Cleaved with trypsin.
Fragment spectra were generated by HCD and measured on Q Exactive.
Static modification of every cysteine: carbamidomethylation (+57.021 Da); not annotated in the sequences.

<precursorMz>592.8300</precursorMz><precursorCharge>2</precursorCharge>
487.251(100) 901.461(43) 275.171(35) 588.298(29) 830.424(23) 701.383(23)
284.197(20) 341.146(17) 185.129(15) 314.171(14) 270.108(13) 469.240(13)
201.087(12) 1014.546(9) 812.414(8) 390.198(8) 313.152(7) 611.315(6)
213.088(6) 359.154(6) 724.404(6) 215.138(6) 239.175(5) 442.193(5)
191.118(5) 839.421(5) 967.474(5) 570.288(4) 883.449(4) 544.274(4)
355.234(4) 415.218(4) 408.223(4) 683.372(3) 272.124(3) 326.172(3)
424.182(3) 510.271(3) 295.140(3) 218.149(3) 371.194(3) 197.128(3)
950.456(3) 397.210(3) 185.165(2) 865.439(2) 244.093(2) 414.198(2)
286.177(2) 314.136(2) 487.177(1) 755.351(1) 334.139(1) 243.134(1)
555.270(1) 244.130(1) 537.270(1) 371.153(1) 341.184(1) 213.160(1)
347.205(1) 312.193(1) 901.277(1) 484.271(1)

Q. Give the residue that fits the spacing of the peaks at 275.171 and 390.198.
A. The gap comes to 115.027. The residue that fits is aspartate (D), residue mass 115.027.

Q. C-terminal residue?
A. Residue: lysine (K).

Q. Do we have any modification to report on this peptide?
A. The answer is no.

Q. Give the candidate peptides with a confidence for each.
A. AVIAELTPDGAK (confidence 99%)

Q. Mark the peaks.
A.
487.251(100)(y5) 901.461(43)(y9) 275.171(35)(y3) 588.298(29)(y6) 830.424(23)(y8) 701.383(23)(y7)
284.197(20)(b3) 341.146(17)(internal PDGA) 185.129(15)(internal IA) 314.171(14)(internal IAE) 270.108(13)(internal PDG) 469.240(13)(y5-H2O)
201.087(12)(internal AE) 1014.546(9)(y10) 812.414(8)(y8-H2O) 390.198(8)(y4) 313.152(7)(n/a) 611.315(6)(n/a)
213.088(6)(internal PD) 359.154(6)(n/a) 724.404(6)(n/a) 215.138(6)(internal LT) 239.175(5)(n/a) 442.193(5)(n/a)
191.118(5)(n/a) 839.421(5)(n/a) 967.474(5)(n/a) 570.288(4)(y6-H2O) 883.449(4)(y9-H2O) 544.274(4)(n/a)
355.234(4)(b4) 415.218(4)(internal AELT) 408.223(4)(n/a) 683.372(3)(y7-H2O) 272.124(3)(n/a) 326.172(3)(n/a)
424.182(3)(n/a) 510.271(3)(n/a) 295.140(3)(n/a) 218.149(3)(y2) 371.194(3)(n/a) 197.128(3)(internal LT-H2O)
950.456(3)(n/a) 397.210(3)(n/a) 185.165(2)(internal VI-CO) 865.439(2)(n/a) 244.093(2)(internal DGA) 414.198(2)(n/a)
286.177(2)(n/a) 314.136(2)(internal TPD) 487.177(1)(n/a) 755.351(1)(n/a) 334.139(1)(n/a) 243.134(1)(internal EL)
555.270(1)(n/a) 244.130(1)(n/a) 537.270(1)(n/a) 371.153(1)(internal TPDG) 341.184(1)(n/a) 213.160(1)(internal VI)
347.205(1)(n/a) 312.193(1)(internal LTP) 901.277(1)(n/a) 484.271(1)(n/a)

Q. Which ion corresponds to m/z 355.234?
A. You are looking at b4 at m/z 355.234, which corresponds to the first 4 residues (AVIA), charge 1+.

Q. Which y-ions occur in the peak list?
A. y2, y3, y4, y5, y6, y7, y8, y9 and y10.

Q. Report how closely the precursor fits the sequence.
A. Error +0.5 ppm vs. calculated m/z 592.8297.